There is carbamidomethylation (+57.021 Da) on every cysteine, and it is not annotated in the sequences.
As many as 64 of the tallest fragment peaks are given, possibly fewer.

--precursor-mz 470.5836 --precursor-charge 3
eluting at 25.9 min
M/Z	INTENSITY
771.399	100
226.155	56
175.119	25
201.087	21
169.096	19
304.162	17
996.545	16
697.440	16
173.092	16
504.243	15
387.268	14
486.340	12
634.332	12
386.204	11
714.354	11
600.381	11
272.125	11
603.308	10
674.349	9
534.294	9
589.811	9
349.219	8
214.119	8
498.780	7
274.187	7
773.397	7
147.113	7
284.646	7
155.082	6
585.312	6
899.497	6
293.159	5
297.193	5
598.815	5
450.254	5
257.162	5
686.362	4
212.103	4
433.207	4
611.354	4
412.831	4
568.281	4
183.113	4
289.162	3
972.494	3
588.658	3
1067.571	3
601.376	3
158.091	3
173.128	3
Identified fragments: [(175.119, "y1 +R"), (304.162, "y2 +E"), (433.207, "y3 +E"), (504.243, "y4 +A"), (603.308, "y5 +V"), (674.349, "y6 +A"), (771.399, "y7 +P"), (386.204, "y7(2+)"), (899.497, "y8 +K"), (450.254, "y8(2+)"), (996.545, "y9 +P"), (498.780, "y9(2+)"), (1067.571, "y10 +A"), (534.294, "y10(2+)"), (598.815, "y11(2+) +E"), (634.332, "y12(2+) +A"), (214.119, "b3 +AAA"), (158.091, "y1-17"), (293.159, "y5-18(2+)"), (589.811, "y11-18(2+)"), (169.096, "int. AP"), (173.092, "int. AE-28"), (201.087, "int. AE"), (226.155, "int. PK"), (272.125, "int. AAE"), (297.193, "int. APK")]
Call: AAAEAPKPAVAEER - 0.99
Modified residues: none
Elemental formula: C60H100N18O21
Share of listed intensity explained: 72%
Bond coverage: 12 of 13
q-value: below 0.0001
Protein's organism: Cupriavidus metallidurans
Observed mass: 1408.729 Da
Residues the ladder does not order: none
Likely also present: KRGQDEPNVIVR, charge 3, m/z 470.93; its peaks: y2 274.187, y4 486.340, b5 585.312, y5 600.381, y6 697.440, b6 714.354

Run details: The sample was prepared from Cupriavidus metallidurans CH34. Recorded for this sample: medium: Tris-buffered mineral salt medium with sodium gluconate. Protein cleavage by trypsin. Run on Orbitrap Exploris 480, fragmented with HCD.